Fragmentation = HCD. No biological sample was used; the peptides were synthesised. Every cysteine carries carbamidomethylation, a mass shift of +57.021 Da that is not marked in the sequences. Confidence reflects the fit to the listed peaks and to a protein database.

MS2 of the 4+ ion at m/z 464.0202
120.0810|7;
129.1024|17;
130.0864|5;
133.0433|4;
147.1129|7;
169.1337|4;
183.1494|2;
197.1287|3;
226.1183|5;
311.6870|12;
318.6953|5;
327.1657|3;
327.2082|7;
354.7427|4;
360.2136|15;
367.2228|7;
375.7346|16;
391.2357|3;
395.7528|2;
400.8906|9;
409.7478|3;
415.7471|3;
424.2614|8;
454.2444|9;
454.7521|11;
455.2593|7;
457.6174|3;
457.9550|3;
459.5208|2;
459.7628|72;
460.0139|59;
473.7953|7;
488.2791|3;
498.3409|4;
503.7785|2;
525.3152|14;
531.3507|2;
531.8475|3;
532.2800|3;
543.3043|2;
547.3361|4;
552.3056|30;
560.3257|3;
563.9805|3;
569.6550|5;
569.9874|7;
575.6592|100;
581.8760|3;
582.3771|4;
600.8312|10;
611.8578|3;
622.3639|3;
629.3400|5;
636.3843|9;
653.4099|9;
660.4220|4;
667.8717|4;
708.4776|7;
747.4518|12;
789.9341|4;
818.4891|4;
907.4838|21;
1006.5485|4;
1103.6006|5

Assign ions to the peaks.
575.6592 y15^3+, 459.7628 parent-NH3^4+, 460.0139 parent-NH3^4+ iso1, 552.3056 y9^2+, 907.4838 y7, 129.1024 y1-H2O, 375.7346 b7^2+, 525.3152 internal PRTLG, 747.4518 y6, 600.8312 y10^2+, 636.3843 b6-NH3, 454.2444 y7^2+, 653.4099 b6, 400.8906 y10^3+, 424.2614 b8^2+, 569.9874 b15^3+ iso1, 473.7953 b9^2+, 147.1129 y1, 327.2082 b6^2+, 120.0810 imm F, 367.2228 b7-NH3^2+, 629.3400 y11^2+, 569.6550 b15^3+, 130.0864 y1-NH3, 318.6953 b6-NH3^2+, 1103.6006 y9, 133.0433 imm C(cam), 547.3361 y4, 1006.5485 y8, 660.4220 y5, 169.1337 internal PV-CO, 622.3639 internal PRTLGP, 391.2357 y3, 415.7471 b8-NH3^2+, 488.2791 b13^3+, 197.1287 internal PV, 543.3043 y14^3+, 503.7785 y8^2+, 459.5208 parent-H2O^4+

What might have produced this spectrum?
KPRTLGPPVCSIRPFK
Certainty: near certain, 99%
Alternative assignments: none

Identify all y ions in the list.
y1, y3, y4, y5, y6, y7, y8, y9, y10, y11, y14 and y15.

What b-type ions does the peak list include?
b6, b7, b8, b9, b13 and b15.